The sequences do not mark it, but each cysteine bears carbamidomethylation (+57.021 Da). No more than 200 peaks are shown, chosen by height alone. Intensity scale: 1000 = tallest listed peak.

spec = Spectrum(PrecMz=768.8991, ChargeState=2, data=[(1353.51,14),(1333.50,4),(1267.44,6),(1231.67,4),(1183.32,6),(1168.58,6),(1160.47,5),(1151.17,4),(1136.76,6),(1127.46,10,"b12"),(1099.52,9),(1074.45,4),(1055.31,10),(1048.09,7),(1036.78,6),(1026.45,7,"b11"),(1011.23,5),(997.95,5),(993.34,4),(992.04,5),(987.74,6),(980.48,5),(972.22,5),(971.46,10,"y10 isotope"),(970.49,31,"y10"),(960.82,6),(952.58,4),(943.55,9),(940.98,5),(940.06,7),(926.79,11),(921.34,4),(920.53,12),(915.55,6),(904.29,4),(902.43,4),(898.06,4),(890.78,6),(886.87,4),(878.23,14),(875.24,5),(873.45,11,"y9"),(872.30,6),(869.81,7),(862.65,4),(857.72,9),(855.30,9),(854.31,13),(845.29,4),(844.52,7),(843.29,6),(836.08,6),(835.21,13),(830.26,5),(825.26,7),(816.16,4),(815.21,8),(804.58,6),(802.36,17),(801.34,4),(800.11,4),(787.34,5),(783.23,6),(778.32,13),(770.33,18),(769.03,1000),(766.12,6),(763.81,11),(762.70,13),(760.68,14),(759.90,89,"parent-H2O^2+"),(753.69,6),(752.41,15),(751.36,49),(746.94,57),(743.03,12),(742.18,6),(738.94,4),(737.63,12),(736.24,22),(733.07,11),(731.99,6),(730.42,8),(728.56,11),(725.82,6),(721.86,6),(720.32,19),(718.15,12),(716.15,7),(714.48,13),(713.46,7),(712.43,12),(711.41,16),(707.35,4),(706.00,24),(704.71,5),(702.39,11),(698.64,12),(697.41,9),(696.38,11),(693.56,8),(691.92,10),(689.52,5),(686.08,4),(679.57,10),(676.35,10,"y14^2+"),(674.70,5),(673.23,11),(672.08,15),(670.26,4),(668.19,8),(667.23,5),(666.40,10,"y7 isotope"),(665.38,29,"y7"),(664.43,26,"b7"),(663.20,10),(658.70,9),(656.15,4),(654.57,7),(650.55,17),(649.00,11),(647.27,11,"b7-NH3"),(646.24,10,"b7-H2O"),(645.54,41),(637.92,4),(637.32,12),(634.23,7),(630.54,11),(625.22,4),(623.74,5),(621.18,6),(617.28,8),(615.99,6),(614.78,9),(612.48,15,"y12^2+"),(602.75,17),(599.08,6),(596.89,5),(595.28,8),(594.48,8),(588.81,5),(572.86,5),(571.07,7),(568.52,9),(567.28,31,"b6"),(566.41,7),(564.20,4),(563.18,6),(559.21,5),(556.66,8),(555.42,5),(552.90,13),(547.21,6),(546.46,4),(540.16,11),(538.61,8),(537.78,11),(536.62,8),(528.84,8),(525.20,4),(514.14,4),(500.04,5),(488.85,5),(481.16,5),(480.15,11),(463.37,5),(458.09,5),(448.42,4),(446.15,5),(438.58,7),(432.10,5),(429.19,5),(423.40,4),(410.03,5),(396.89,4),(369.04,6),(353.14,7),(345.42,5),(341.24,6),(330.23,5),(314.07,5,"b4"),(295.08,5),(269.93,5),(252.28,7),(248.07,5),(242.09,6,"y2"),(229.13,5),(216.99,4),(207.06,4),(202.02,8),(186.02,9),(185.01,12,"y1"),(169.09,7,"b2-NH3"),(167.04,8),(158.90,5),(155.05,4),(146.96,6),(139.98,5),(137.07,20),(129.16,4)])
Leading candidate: GQGASR(+10)PHAPGTPAGR(+10)
Confidence: 99%
Modified residues: a heavy SILAC label on R6 and a heavy SILAC label on R16; Monoisotopic mass: 1535.7820 Da; Error: +1.1 ppm; Matched intensity: 12%; Backbone bonds with an ion: 9 of 15; Observed mass: 1535.784 Da; Residues whose order the peaks leave open: G1-Q2, G3-A4, S5-R6, H8-A9, P10-G11, P13-A14

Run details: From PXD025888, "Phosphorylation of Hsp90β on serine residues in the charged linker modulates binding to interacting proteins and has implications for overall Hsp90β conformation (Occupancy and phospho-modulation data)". Sample organism: Homo sapiens. The measurements were made on Orbitrap Fusion. MS2 resolution: low (0.5 m/z tolerance).